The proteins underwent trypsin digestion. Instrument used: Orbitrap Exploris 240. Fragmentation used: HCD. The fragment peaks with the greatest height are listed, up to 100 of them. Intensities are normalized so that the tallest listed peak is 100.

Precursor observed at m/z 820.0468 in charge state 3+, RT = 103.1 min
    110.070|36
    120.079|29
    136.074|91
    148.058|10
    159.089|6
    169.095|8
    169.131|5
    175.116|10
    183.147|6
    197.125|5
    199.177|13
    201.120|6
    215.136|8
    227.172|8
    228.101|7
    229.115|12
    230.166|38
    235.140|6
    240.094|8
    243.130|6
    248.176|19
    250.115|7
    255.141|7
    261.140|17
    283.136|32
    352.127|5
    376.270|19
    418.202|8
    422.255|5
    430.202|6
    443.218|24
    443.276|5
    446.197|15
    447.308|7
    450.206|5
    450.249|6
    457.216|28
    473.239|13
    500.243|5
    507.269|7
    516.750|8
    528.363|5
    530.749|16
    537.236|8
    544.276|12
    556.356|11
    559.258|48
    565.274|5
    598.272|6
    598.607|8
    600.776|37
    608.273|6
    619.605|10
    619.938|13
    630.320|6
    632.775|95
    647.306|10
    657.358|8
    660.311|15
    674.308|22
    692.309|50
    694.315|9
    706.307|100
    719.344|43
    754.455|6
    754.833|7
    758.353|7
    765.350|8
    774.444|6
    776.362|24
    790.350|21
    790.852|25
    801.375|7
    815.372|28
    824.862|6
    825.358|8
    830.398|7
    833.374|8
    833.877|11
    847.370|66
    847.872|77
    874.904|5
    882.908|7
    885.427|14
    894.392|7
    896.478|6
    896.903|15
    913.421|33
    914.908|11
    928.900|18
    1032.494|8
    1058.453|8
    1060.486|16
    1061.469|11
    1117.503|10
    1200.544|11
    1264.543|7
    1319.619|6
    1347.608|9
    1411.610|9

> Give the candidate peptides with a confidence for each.
[+229.1629]-GYGPDGHFGM[+15.9949]FPANYVELIE
Confidence: 0.99
Other contenders: none close

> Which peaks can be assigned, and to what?
imm. H = 110.070, imm. F = 120.079, imm. Y = 136.074, y_1 = 148.058, int(PA) = 169.095, int(LI-CO) = 199.177, int(VE-CO) = 201.120, int(LI) = 227.172, int(VE) = 229.115, whole tag = 230.166, y_2-H2O = 243.130, y_2 = 261.140, int(PAN) = 283.136, int(FGM[+15.9949]) = 352.127, a_2 = 422.255, int(FPAN) = 430.202, int(PANY) = 446.197, b_2 = 450.249, b_7(2+) = 457.216, b_3 = 507.269, b_8(2+) = 530.749, b_9(2+) = 559.258, b_10(2+) = 632.775, int(PANYVE) = 674.308, b_11(2+) = 706.307, b_5 = 719.344, b_12(2+) = 754.833, b_6-H2O = 758.353, b_6 = 776.362, b_13(2+) = 790.350, b_13(2+) 13C = 790.852, y_14-NH3(2+) = 833.374, y_14-NH3(2+) 13C = 833.877, b_14(2+) = 847.370, b_14(2+) 13C = 847.872, a_7 = 885.427, b_7 = 913.421, b_15(2+) = 928.900, a_8 = 1032.494, b_8 = 1060.486, b_9 = 1117.503, b_10-CH4SO = 1200.544, b_10 = 1264.543, b_11-CH4SO = 1347.608, b_11 = 1411.610

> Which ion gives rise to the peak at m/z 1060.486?
The peak at m/z 1060.486 is b_8: the first 8 residues (GYGPDGHF), charge 1+.

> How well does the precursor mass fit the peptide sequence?
Compared with the calculated m/z (820.0577), the error amounts to -13.3 ppm.